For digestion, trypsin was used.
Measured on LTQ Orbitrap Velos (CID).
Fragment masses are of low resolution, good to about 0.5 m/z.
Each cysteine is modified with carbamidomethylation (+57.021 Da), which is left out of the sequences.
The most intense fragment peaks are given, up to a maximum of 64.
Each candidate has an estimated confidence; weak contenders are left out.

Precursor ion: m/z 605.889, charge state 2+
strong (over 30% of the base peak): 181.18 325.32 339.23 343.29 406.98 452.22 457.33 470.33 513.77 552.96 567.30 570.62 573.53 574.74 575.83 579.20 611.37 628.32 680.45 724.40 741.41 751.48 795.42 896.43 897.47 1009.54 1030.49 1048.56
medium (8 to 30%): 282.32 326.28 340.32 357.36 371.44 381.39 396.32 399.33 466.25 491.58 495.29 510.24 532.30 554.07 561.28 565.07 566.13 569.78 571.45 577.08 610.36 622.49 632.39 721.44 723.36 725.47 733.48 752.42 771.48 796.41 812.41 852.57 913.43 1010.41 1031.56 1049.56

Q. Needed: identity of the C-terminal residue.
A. Arginine (R).

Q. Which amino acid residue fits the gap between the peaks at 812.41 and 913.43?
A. The gap comes to 101.02. The residue that fits is threonine (T), residue mass 101.05.

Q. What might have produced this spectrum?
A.
1. AIITALGVER(+6)R(+6): confident

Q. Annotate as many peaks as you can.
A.
181.18,y1+
343.29,y2+
381.39,b4-H2O+
399.33,b4+
406.98,y7++
452.22,b5-H2O+
457.33,y8++
470.33,b5+
513.77,y9++
570.62,y10++
610.36,y5-H2O+
628.32,y5+
721.44,b8-H2O+
723.36,y6-H2O+
741.41,y6+
812.41,y7+
913.43,y8+
1030.49,b10+
1031.56,b10+ 13C